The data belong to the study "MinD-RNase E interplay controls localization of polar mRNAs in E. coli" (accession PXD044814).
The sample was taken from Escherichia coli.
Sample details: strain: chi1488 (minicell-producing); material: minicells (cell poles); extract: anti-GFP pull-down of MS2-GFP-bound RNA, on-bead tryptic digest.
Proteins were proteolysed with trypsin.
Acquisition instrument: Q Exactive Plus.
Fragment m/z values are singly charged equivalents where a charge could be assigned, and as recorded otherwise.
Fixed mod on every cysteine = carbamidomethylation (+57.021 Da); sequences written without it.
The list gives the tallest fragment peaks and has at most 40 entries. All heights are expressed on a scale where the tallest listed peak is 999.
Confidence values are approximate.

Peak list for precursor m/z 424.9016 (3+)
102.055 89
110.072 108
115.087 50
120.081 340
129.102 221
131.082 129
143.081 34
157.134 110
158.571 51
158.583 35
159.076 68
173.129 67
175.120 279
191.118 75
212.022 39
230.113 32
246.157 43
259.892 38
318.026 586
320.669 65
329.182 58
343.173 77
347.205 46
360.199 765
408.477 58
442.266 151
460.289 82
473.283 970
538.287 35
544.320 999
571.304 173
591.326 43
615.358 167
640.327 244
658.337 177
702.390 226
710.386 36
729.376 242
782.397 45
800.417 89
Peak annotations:
| m/z | ion |
|---|---|
| 175.120 | y1 +R |
| 246.157 | y2 +A |
| 360.199 | y3 +N |
| 473.283 | y4 +L |
| 544.320 | y5 +A |
| 615.358 | y6 +A |
| 702.390 | y7 +S |
| 329.182 | b3 +KAE |
| 442.266 | b4 +L |
| 571.304 | b5 +E |
| 658.337 | b6 +S |
| 729.376 | b7 +A |
| 800.417 | b8 +A |
| 343.173 | y3-NH3 |
| 640.327 | b6-H2O |
| 320.669 | b6-H2O²⁺ |
| 782.397 | b8-H2O |
| 115.087 | int. AA-CO |
| 131.082 | int. SA-CO |
| 143.081 | int. AA |
| 159.076 | int. SA |
| 230.113 | int. SAA |
| 102.055 | imm(E) |
Candidate: KAELESAALNAR
Match confidence: secure
Modifications: none; Chemical formula: C53H93N17O19; Calculated mass: 1271.6834 Da; Mass error: -0.3 ppm; Organism: Escherichia coli; Precursor neutral mass: 1271.683 Da